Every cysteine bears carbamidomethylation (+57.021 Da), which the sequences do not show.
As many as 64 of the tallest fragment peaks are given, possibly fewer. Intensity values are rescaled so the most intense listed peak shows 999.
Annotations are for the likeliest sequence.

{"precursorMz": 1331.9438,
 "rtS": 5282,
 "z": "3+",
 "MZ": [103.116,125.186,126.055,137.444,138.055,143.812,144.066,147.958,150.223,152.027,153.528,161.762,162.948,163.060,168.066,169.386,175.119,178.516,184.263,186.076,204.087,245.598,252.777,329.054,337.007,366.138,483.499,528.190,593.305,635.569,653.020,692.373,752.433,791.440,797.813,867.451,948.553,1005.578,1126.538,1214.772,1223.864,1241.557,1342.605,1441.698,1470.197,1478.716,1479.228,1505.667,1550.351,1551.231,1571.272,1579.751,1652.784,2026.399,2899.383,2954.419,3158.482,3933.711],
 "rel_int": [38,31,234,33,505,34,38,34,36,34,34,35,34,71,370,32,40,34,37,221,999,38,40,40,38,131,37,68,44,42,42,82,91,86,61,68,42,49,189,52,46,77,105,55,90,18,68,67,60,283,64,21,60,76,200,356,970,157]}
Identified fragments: 138.06 is HexNAc fragment, 144.07 is HexNAc fragment, 168.07 is HexNAc-2H2O, 175.12 is y1, 186.08 is HexNAc-H2O, 204.09 is HexNAc, 366.14 is HexHexNAc, 528.19 is Hex2HexNAc, 752.43 is y6, 867.45 is y7, 948.55 is b9, 1126.54 is y10, 1241.56 is y11, 1342.61 is y12, 1505.67 is y13, 1551.23 is Y1^2, 1652.78 is Y2^2
Candidates:
1) IIDGHVVTIN[+1095.3966]ETTYTDGSDDYSTLIR, probability 0.90
Theoretical neutral mass: 3992.7897 Da; Share of listed intensity explained: 48%; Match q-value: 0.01; Precursor neutral mass: 3992.810 Da; Stretches of unproven order: I1-I9, N10-T13, G17-D19, Y21-I25

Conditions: In terms of species, the sample is from Apis mellifera. Conditions of this sample: material: crude venom. Protease used: trypsin. Acquisition was done on Q Exactive HF-X.